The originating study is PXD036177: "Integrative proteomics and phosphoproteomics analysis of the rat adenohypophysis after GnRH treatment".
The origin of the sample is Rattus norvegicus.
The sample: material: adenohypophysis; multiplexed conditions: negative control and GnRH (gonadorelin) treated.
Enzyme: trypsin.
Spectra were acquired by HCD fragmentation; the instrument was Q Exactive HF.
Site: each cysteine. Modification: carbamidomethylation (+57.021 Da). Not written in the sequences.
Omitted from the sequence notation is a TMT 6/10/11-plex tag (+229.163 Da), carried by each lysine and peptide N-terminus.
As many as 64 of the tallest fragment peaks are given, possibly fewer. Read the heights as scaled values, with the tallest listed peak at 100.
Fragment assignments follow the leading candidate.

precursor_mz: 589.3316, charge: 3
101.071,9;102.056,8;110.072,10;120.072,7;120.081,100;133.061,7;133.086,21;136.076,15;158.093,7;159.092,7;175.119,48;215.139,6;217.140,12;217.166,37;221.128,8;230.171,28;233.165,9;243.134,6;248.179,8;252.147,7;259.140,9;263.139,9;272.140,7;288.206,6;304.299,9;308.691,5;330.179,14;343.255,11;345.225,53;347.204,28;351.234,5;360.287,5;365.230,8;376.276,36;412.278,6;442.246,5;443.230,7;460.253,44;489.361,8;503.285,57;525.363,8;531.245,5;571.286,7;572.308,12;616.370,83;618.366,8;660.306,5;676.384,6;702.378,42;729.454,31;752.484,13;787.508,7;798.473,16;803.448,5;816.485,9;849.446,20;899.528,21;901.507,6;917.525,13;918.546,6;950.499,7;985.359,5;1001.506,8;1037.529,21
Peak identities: y1 +R 175.119, y2 +I 288.206, y3 +G 345.225, y4 +D 460.253, y6 +LE 702.378, y7 +F 849.446, y8 +T 950.499, y9 +S 1037.529, b1 +L 343.255, b2 +C 503.285, b3 +L 616.370, b4 +I 729.454, b5 +S 816.485, b6 +T 917.525, y1-NH3 158.093, y4-H2O 442.246, y4-NH3 443.230, y5-H2O 571.286, b5-H2O 798.473, b6-H2O 899.528, int(LE-CO) 215.139, int(LE) 243.134, immonium E 102.056, immonium F 120.081, tag ion 230.171
Putative IDs:
1. LCLISTFLEDGIR | 99%
PTMs: only the fixed ones | Theoretical neutral mass: 1764.9647 Da | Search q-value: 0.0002 | Organism: Rattus norvegicus | Measured neutral mass: 1764.973 Da